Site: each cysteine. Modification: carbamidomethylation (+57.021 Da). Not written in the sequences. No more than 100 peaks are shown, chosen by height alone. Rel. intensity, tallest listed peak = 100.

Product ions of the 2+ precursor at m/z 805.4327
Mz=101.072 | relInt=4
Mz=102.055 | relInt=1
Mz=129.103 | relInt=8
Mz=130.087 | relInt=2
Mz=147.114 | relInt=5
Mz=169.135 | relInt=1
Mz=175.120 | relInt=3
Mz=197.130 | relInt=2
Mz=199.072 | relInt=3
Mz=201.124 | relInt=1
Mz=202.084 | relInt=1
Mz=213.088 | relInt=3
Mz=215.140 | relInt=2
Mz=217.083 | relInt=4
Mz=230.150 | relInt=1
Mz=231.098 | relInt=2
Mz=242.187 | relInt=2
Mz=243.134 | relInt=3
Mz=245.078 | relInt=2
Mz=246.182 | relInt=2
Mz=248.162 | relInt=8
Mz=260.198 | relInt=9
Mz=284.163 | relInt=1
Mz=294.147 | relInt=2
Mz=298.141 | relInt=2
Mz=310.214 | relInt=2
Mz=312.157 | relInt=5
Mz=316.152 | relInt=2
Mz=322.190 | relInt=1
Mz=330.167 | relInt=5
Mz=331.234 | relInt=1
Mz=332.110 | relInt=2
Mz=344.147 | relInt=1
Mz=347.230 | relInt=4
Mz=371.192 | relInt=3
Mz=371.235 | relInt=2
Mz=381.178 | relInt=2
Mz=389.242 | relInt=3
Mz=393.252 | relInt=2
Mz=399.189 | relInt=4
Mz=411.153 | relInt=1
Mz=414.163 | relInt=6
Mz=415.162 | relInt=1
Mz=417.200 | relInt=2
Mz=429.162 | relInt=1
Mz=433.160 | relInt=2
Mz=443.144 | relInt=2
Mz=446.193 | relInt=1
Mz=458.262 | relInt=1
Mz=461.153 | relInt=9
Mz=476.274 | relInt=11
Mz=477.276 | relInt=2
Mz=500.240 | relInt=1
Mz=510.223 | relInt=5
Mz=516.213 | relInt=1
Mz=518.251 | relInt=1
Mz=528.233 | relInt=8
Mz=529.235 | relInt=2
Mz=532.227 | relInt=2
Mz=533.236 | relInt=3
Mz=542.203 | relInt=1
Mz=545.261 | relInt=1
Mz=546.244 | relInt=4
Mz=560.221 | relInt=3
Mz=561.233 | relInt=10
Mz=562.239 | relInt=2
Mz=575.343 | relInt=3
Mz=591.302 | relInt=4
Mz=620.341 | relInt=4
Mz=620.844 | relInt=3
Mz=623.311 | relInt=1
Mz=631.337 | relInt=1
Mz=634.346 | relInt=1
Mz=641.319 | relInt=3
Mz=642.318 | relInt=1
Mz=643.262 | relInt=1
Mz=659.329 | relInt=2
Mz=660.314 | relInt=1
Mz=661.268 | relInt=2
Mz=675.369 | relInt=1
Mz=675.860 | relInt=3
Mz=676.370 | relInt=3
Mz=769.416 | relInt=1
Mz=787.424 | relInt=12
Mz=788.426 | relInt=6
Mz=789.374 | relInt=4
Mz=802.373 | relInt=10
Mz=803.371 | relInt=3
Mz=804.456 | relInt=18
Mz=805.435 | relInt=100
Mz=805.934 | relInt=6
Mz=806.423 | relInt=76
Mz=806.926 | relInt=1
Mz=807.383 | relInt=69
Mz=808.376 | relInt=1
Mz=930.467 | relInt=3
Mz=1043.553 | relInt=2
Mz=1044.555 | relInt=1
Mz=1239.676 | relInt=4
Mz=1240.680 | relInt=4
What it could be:
* LEQPVLKPESANER	fairly confident, 90%
Calculated mass: 1608.8471 Da; Intensity explained: 29%; Backbone bonds with an ion: 6 of 13; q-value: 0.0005; Taxon: Candida albicans; Residues the ladder does not order: L1-E2, P4-V5, P8-E13
Annotation:
- precursor++, 805.435
- y7, 802.373
- precursor++ M+1, 805.934
- y11, 1239.676
- imm(Q), 101.072
- y11 M+1, 1240.680
- y11++, 620.341
- y7 M+1, 803.371
- y12-NH3++, 675.860
- y11++ M+1, 620.844
- y8, 930.467
- y1, 175.120
- b3, 371.192
- b2, 243.134
- y9, 1043.553
- a2, 215.140
- y9 M+1, 1044.555
- y12-H2O++, 675.369
- imm(E), 102.055

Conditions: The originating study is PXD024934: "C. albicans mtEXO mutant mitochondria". Organism(s): Candida albicans. Proteins were digested with trypsin. Instrument: LTQ Orbitrap Elite, HCD.